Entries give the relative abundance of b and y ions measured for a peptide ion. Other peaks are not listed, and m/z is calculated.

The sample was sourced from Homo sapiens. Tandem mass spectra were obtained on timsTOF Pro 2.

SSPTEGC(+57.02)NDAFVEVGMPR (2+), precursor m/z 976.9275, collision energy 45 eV
460.234 599 y4+
502.214 640 b5+
559.236 578 b6+
559.302 453 y5+
688.345 999 y6+
787.413 463 y7+
833.309 317 b8+
934.482 437 y8+
1005.519 193 y9+
1019.373 463 b10+
1234.589 448 y11+
1451.641 234 y13+

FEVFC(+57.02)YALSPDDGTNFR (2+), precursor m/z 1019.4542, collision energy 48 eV
277.118 414 b2+
376.187 620 b3+
436.230 570 y3+
523.255 777 b4+
594.299 383 y5+
683.286 373 b5+
709.326 272 y6+
846.349 767 b6+
917.386 414 b7+
921.406 484 y8+
1008.438 878 y9+
1030.470 540 b8+
1117.502 217 b9+
1121.522 999 y10+
1192.559 111 y11+

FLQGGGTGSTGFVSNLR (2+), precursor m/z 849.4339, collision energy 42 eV
402.246 373 y3+
489.278 383 y4+
661.330 362 b7+
718.352 146 b8+
735.415 270 y6+
792.436 999 y7+
805.384 400 b9+
893.484 427 y8+
980.516 810 y9+
1037.537 324 y10+
1252.628 664 y13+
1309.650 443 y14+
1437.708 292 y15+

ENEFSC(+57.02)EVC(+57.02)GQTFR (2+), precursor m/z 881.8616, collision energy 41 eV
373.135 570 b3+
423.235 547 y3+
520.204 565 b4+
551.294 497 y4+
607.236 457 b5+
608.315 466 y5+
768.346 999 y6+
867.414 805 y7+
896.309 289 b7+
996.457 235 y8+
1156.487 497 y9+
1243.519 448 y10+